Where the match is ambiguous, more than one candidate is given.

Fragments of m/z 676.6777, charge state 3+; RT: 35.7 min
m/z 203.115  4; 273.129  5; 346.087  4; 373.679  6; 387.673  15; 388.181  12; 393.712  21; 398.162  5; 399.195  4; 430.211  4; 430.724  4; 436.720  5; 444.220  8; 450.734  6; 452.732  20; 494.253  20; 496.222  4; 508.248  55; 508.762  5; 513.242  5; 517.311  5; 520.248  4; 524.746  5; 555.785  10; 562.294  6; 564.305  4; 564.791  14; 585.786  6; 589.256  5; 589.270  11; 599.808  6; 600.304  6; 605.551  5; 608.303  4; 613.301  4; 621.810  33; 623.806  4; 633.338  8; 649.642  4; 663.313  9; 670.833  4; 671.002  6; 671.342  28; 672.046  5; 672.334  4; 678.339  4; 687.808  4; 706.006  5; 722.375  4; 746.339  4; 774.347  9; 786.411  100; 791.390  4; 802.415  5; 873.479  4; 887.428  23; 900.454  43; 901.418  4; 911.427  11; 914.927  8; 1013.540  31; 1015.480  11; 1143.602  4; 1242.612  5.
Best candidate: HWQHGQLQIDPGNQITR
Confidence: very likely, 90%
Other candidates: none close
Formula: C88H134N30O26
Mass error: +1.3 ppm
Backbone bonds with an ion: 7 of 16
Matched peaks: 387.67 = b6^2, 444.22 = b7^2, 450.73 = y8^2, 508.25 = b8^2, 517.31 = y4, 555.79 = b9-H2O^2, 562.29 = y10-H2O^2, 564.79 = b9^2, 589.27 = b4, 613.30 = b10-H2O^2, 670.83 = b11^2, 671.00 = prec-NH3^3, 671.34 = y6-NH3, 774.35 = b6, 887.43 = b7, 900.45 = y8, 1013.54 = y9, 1015.48 = b8

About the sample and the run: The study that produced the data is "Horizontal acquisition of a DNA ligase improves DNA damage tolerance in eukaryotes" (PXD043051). Source species: Adineta vaga. Sample details: material: whole animal soluble protein extract. Digestion enzyme: trypsin. Source instrument: timsTOF Pro.